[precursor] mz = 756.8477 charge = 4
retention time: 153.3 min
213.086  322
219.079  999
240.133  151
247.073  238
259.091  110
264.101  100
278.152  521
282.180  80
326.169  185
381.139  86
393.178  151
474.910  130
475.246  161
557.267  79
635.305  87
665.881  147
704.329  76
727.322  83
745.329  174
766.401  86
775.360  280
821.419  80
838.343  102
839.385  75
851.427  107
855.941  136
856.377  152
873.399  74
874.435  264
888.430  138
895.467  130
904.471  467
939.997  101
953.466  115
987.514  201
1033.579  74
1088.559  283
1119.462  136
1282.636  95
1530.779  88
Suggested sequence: DMQGTEEEKAPPALFGHTLVAS[+79.9663]LEDMK - very high, 99%
Monoisotopic mass: 3023.3657 Da
Share of listed intensity explained: 61%
Neutral mass: 3023.362 Da
Order not shown by the fragments: D1-M2, Q3-A10, P11-S22, L23-E24, M26-K27
Ion assignments:
| m/z | ion |
|---|---|
| 278.152 | y2 |
| 393.178 | y3 |
| 635.305 | y5 |
| 953.466 | y17++ |
| 247.073 | b2 |
| 1119.462 | b10 |
| 704.329 | y6-H3PO4 |
| 775.360 | y7-H3PO4 |
| 874.435 | y8-H3PO4 |
| 987.514 | y9-H3PO4 |
| 1088.559 | y10-H3PO4 |
| 1282.636 | y12-H3PO4 |
| 855.941 | y16-H3PO4++ |
| 904.471 | y17-H3PO4++ |
| 939.997 | y18-H3PO4++ |
| 219.079 | a2 |
| 259.091 | int EE |
| 282.180 | int PAL |

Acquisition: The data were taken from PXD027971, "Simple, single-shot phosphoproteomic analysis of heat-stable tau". The study covers Macaca mulatta and Rattus norvegicus. Recorded for this sample: material: dorsolateral prefrontal cortex; time: 25.3 years of age; age group: aged; extract: heat-stable fraction, TiO2 phosphopeptide enrichment. The proteins had been digested by trypsin. Analysis was carried out on Q Exactive.